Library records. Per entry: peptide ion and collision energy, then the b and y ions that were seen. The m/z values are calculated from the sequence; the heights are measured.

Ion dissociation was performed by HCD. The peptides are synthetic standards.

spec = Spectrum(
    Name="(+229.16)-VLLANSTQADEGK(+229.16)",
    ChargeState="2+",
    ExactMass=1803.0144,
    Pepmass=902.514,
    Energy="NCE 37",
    peak_list=[(329.239, 98, "b_1"), (376.276, 17, "y_1"), (433.297, 48, "y_2"), (442.323, 100, "b_2"), (555.407, 69, "b_3"), (562.340, 61, "y_3"), (626.444, 38, "b_4"), (677.367, 23, "y_4"), (740.487, 23, "b_5"), (748.404, 26, "y_5"), (827.519, 12, "b_6"), (876.462, 13, "y_6"), (928.567, 7, "b_7"), (977.510, 13, "y_7"), (1056.625, 8, "b_8"), (1064.542, 15, "y_8"), (1127.662, 5, "b_9"), (1178.585, 19, "y_9"), (1242.689, 12, "b_10"), (1249.622, 22, "y_10"), (1362.706, 14, "y_11"), (1371.732, 4, "b_11"), (1428.753, 2, "b_12"), (1475.790, 13, "y_12")]
)

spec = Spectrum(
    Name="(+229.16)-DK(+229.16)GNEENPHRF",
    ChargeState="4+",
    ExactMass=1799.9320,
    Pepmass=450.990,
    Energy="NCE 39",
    peak_list=[(230.127, 8, "y_3++"), (267.133, 1, "y_6+++"), (278.653, 32, "y_4++"), (322.187, 23, "y_2"), (345.197, 12, "b_1"), (351.731, 15, "b_2++"), (380.242, 29, "b_3++"), (437.263, 100, "b_4++"), (459.246, 49, "y_3"), (501.785, 80, "b_5++"), (556.299, 60, "y_4"), (566.306, 40, "b_6++"), (623.327, 16, "b_7++"), (670.342, 10, "y_5"), (799.385, 1, "y_6"), (818.434, 2, "b_10++")]
)

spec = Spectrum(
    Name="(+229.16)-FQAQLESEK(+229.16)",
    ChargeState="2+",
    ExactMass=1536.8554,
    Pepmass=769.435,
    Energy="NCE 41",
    peak_list=[(376.276, 60, "y_1"), (377.239, 80, "b_1"), (505.297, 100, "b_2"), (576.334, 50, "b_3"), (592.350, 63, "y_3"), (704.393, 86, "b_4"), (721.393, 39, "y_4"), (817.477, 31, "b_5"), (834.477, 37, "y_5"), (946.520, 37, "b_6"), (962.536, 14, "y_6"), (1033.552, 41, "b_7"), (1161.631, 12, "y_8"), (1162.594, 12, "b_8")]
)

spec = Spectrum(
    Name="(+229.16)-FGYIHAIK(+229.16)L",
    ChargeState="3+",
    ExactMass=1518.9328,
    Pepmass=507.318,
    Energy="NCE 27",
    peak_list=[(405.774, 38, "y_5++"), (424.237, 100, "b_5++"), (434.260, 2, "b_2"), (459.755, 71, "b_6++"), (462.316, 1, "y_6++"), (489.360, 48, "y_2"), (516.297, 18, "b_7++"), (597.323, 24, "b_3"), (602.444, 53, "y_3"), (673.481, 65, "y_4"), (710.407, 68, "b_4"), (810.540, 5, "y_5"), (847.466, 2, "b_5")]
)

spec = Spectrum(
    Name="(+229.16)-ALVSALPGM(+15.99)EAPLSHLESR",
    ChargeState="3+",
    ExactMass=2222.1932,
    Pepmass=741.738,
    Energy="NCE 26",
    peak_list=[(175.119, 3, "y_1"), (262.151, 9, "y_2"), (301.207, 1, "b_1"), (321.172, 1, "y_5++"), (364.688, 2, "y_6++"), (391.194, 3, "y_3"), (414.291, 2, "b_2"), (469.756, 19, "y_8++"), (504.278, 3, "y_4"), (505.275, 9, "y_9++"), (513.360, 4, "b_3"), (569.796, 2, "y_10++"), (600.392, 5, "b_4"), (641.337, 5, "y_5"), (671.429, 36, "b_5"), (671.825, 2, "y_12++"), (720.351, 69, "y_13++"), (728.369, 8, "y_6"), (776.893, 2, "y_14++"), (784.513, 100, "b_6"), (841.453, 3, "y_7"), (860.469, 2, "b_15++"), (917.011, 2, "b_16++"), (938.505, 52, "y_8"), (981.532, 5, "b_17++"), (1009.543, 9, "y_9"), (1025.048, 2, "b_18++"), (1138.585, 6, "y_10"), (1214.665, 3, "b_10"), (1285.702, 5, "b_11"), (1342.642, 4, "y_12"), (1439.695, 8, "y_13")]
)

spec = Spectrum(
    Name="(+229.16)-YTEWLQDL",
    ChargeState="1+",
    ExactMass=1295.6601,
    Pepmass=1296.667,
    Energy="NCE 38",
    peak_list=[(393.234, 41, "b_1"), (494.281, 31, "b_2"), (623.324, 100, "b_3"), (809.403, 28, "b_4"), (922.487, 11, "b_5"), (1050.546, 4, "b_6"), (1165.573, 5, "b_7")]
)

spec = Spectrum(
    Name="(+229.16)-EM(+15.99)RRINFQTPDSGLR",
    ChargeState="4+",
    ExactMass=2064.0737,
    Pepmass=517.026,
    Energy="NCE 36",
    peak_list=[(175.119, 32, "y_1"), (288.203, 3, "y_2"), (322.672, 36, "y_6++"), (345.224, 9, "y_3"), (349.197, 3, "b_6+++"), (359.213, 28, "b_1"), (373.196, 1, "y_7++"), (398.220, 1, "b_7+++"), (432.257, 100, "y_4"), (440.906, 9, "b_8+++"), (466.271, 4, "b_5++"), (468.585, 1, "y_12+++"), (474.589, 4, "b_9+++"), (520.618, 1, "y_13+++"), (523.292, 1, "b_6++"), (545.282, 3, "b_11+++"), (547.283, 32, "y_5"), (596.827, 4, "b_7++"), (644.336, 51, "y_6"), (660.856, 1, "b_8++"), (662.349, 3, "b_3"), (702.373, 3, "y_12++"), (745.384, 6, "y_7")]
)

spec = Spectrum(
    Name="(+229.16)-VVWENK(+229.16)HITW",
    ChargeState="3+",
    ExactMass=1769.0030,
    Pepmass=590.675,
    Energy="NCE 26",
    peak_list=[(205.097, 8, "y_1"), (306.145, 28, "y_2"), (329.239, 3, "b_1"), (419.229, 3, "y_3"), (428.307, 4, "b_2"), (457.276, 3, "y_5++"), (514.298, 7, "y_6++"), (556.288, 8, "y_4"), (607.869, 75, "b_6++"), (614.386, 3, "b_3"), (676.398, 100, "b_7++"), (721.393, 3, "y_9++"), (732.940, 53, "b_8++"), (743.429, 10, "b_4"), (783.464, 6, "b_9++"), (857.472, 3, "b_5"), (913.546, 3, "y_5")]
)

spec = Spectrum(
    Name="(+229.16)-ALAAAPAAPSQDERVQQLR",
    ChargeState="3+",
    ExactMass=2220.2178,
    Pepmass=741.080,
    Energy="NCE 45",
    peak_list=[(175.119, 46, "y_1"), (288.203, 6, "y_2"), (301.207, 62, "b_1"), (400.248, 10, "y_6++"), (414.291, 47, "b_2"), (416.262, 6, "y_3"), (464.770, 25, "y_7++"), (485.328, 73, "b_3"), (522.283, 1, "y_8++"), (544.320, 13, "y_4"), (556.366, 100, "b_4"), (627.403, 92, "b_5"), (643.389, 19, "y_5"), (713.873, 2, "y_12++"), (724.456, 3, "b_6"), (749.392, 2, "y_13++"), (795.493, 9, "b_7"), (797.918, 7, "y_14++"), (799.490, 2, "y_6"), (833.437, 3, "y_15++"), (866.530, 4, "b_8"), (868.956, 1, "y_16++"), (904.474, 2, "y_17++"), (928.532, 7, "y_7"), (961.016, 1, "y_18++"), (1355.703, 2, "y_11"), (1578.844, 4, "b_14")]
)

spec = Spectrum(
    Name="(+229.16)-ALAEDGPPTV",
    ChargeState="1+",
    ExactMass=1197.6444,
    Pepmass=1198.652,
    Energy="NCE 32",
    peak_list=[(301.207, 23, "b_1"), (316.187, 5, "y_3"), (413.239, 33, "y_4"), (414.291, 30, "b_2"), (470.261, 2, "y_5"), (485.328, 26, "b_3"), (614.371, 27, "b_4"), (729.398, 100, "b_5"), (786.419, 42, "b_6"), (883.472, 12, "b_7"), (1081.573, 5, "b_9")]
)

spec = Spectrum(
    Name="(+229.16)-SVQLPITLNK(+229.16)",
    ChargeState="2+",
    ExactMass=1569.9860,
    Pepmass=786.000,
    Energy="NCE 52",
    peak_list=[(317.202, 100, "b_1"), (376.276, 11, "y_1"), (416.271, 48, "b_2"), (490.319, 7, "y_2"), (544.329, 40, "b_3"), (603.403, 2, "y_3"), (657.413, 5, "b_4"), (704.450, 2, "y_4")]
)

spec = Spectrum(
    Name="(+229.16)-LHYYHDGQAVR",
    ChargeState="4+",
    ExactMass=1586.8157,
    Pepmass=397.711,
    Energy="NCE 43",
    peak_list=[(175.119, 68, "y_1"), (240.660, 18, "b_2++"), (274.187, 26, "y_2"), (322.192, 3, "b_3++"), (343.254, 100, "b_1"), (345.224, 35, "y_3"), (391.699, 3, "y_7++"), (473.283, 6, "y_4"), (480.313, 82, "b_2"), (530.305, 18, "y_5"), (643.377, 24, "b_3"), (645.331, 9, "y_6"), (806.440, 9, "b_4")]
)